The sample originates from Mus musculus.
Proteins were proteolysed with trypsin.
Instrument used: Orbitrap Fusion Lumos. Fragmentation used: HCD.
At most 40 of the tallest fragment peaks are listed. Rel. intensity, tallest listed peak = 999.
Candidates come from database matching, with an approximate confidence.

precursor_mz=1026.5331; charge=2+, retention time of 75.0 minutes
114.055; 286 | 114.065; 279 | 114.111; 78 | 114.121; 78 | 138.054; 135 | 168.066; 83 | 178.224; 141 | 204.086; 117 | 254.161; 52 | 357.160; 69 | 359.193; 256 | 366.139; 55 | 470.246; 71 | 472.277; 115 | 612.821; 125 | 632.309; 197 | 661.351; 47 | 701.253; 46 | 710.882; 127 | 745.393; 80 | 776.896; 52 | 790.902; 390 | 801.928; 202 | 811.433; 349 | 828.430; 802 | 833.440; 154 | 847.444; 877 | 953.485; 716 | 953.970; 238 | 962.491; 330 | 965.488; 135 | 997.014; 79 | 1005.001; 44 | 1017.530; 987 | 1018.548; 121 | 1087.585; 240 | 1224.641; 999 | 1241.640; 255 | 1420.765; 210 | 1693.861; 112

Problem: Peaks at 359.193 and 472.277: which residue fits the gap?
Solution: The spacing comes out at 113.084. That corresponds to leucine or isoleucine (L/I), residue mass 113.084.

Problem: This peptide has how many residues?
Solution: The peptide is 17 residues long.

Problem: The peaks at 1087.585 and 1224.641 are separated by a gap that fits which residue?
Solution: Gap 137.056: histidine (H), residue mass 137.059.

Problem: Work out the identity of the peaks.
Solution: {"b2": 254.16, "internal-PVC(cam)": 357.16, "y3": 359.19, "internal-PVC(cam)L": 470.25, "y4": 472.28, "b10 2+": 612.82, "y5": 632.31, "b11 2+": 661.35, "b12 2+": 710.88, "b13 2+": 790.90, "b7": 811.43, "y7": 828.43, "b14 2+": 847.44, "b16 2+": 953.49, "y8": 965.49, "p-H2O 2+": 1017.53, "b9": 1087.59, "b10": 1224.64, "y10": 1241.64, "b12": 1420.77, "b14": 1693.86}

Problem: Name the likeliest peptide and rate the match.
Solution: {"RPIELSDYIHPVC(cam)LPDK": "99%"}

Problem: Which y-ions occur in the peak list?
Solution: y3, y4, y5, y7, y8 and y10.

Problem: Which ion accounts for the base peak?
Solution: The peak at m/z 1224.641 is the ion b10, which here means the first 10 residues (RPIELSDYIH), charge 1+.

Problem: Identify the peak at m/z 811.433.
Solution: The signal at m/z 811.433 corresponds to b7, namely the first 7 residues (RPIELSD), charge 1+.